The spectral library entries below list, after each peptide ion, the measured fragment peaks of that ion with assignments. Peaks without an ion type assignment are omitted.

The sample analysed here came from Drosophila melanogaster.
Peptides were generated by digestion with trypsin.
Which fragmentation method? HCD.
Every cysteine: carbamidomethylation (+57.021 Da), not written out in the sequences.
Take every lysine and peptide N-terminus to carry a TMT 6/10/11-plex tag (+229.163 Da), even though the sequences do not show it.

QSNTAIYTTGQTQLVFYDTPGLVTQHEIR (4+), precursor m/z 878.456
120.081   23 = imm(F), 136.076   82 = imm(Y), 155.082   9 = internal-PG, 175.119   15 = y1, 212.103   11 = internal-QT-H2O,
230.114   20 = internal-QT, 230.170   19 = cleaved tag, 287.135   8 = internal-NTA, 288.204   12 = y2, 343.198   12 = internal-TQL,
554.305   11 = y4, 559.305   14 = b3, 575.323   11 = y10^2, 632.359   8 = a4, 642.343   11 = b4-H2O,
660.353   35 = b4, 703.396   15 = a5, 731.390   100 = b5, 783.412   26 = y6, 816.479   9 = a6,
844.475   79 = b6, 882.481   18 = y7, 1007.539   22 = b7, 1052.587   12 = y9, 1149.640   62 = y10,
1250.688   23 = y11, 1365.714   15 = y12, 1528.779   12 = y13, 1675.845   15 = y14
Confidence in the match: confident

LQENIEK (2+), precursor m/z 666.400
230.171   100 = cleaved tag, 315.260   19 = a1, 343.255   26 = b1, 376.277   28 = y1, 471.314   19 = b2,
505.320   17 = y2, 572.362   8 = a3, 600.357   16 = b3, 618.404   8 = y3, 657.889   6 = precursor-NH3^2,
686.402   6 = a4, 714.400   29 = b4, 732.448   13 = y4, 799.489   7 = a5, 827.484   10 = b5,
861.490   10 = y5, 956.527   13 = b6, 972.522   6 = y6-NH3, 989.549   14 = y6
Confidence in the match: confident

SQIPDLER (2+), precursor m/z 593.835
112.087   10 = imm(R-NH3), 158.093   16 = y1-NH3, 175.119   100 = y1, 213.087   34 = internal-PD, 215.139   8 = internal-LE-CO,
230.170   52 = cleaved tag, 243.135   12 = internal-LE, 287.136   15 = y2-NH3, 289.208   10 = a1, 304.163   10 = y2,
317.203   25 = b1, 326.172   18 = internal-IPD, 417.246   86 = y3, 417.267   18 = a2, 427.252   9 = b2-H2O,
445.262   98 = b2, 455.214   12 = internal-PDLE, 530.351   39 = a3, 558.346   54 = b3, 584.831   8 = precursor-H2O^2,
612.300   22 = y5-NH3, 629.326   25 = y5, 770.427   83 = b5, 883.509   11 = b6
Confidence in the match: confident

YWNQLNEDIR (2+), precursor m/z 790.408
112.087   5 = imm(R-NH3), 136.076   8 = imm(Y), 158.092   17 = y1-NH3, 159.092   23 = imm(W), 175.119   70 = y1,
226.082   6 = internal-NE-H2O, 230.170   100 = cleaved tag, 243.109   5 = internal-NQ, 244.093   7 = internal-NE, 271.176   13 = y2-NH3,
288.203   95 = y2, 301.130   11 = internal-WN, 356.192   5 = internal-NQL, 359.120   5 = internal-NED, 365.238   22 = a1,
393.233   30 = b1, 403.230   7 = y3, 551.318   4 = a2, 579.313   11 = b2, 693.356   14 = b3,
793.420   7 = a4, 821.414   8 = b4
Confidence in the match: confident